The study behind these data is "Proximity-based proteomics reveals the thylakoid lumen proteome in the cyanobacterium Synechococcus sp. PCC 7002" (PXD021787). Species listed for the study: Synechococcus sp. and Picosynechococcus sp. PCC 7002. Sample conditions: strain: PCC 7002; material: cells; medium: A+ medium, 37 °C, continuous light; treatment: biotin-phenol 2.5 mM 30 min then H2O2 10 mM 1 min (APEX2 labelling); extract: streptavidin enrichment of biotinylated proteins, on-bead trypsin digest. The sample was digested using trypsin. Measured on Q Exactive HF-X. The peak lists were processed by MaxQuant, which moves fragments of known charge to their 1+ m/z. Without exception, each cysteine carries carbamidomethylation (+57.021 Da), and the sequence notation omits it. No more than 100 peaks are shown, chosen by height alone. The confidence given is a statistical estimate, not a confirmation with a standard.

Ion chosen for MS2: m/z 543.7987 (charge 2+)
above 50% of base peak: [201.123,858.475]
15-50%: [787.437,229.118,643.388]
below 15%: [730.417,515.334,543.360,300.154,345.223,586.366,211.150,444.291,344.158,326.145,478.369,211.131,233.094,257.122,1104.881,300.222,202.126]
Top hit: DIAGSGAAVGLR (very strong, 99%)
Calculated mass: 1085.5829 Da; Protein: NAD(P)H-quinone oxidoreductase subunit N (ndhN, B1XK97)
Peak annotations: 201.123 a2 | 202.126 a2 isotope | 229.118 b2 | 300.154 b3 | 345.223 y3 | 444.291 y4 | 586.366 y6 | 643.388 y7 | 730.417 y8 | 787.437 y9 | 858.475 y10